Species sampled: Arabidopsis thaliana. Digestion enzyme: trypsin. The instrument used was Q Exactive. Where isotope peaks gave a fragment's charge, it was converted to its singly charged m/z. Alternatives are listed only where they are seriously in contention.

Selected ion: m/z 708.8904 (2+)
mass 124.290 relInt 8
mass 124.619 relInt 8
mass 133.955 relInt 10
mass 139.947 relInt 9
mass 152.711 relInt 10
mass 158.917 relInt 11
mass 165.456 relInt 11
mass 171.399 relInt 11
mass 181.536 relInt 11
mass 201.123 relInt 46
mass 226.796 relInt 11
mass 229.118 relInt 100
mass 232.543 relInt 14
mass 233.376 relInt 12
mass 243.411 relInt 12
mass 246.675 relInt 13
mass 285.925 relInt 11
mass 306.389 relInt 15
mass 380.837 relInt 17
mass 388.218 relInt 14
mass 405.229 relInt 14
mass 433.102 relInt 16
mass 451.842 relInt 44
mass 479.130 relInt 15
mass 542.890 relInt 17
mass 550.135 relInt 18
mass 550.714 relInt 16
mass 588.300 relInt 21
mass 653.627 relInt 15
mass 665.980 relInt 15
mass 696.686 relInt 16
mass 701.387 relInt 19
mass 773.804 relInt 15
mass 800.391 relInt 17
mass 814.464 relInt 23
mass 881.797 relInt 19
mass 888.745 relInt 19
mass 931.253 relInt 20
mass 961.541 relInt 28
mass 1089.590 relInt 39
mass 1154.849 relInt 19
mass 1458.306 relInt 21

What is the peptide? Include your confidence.
DLVQFLIAEGPSK
Match probability: 99%

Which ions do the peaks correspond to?
- a2, 201.123
- b2, 229.118
- y4, 388.218
- y6, 588.300
- y7, 701.387
- y8, 814.464
- y9, 961.541
- y10, 1089.590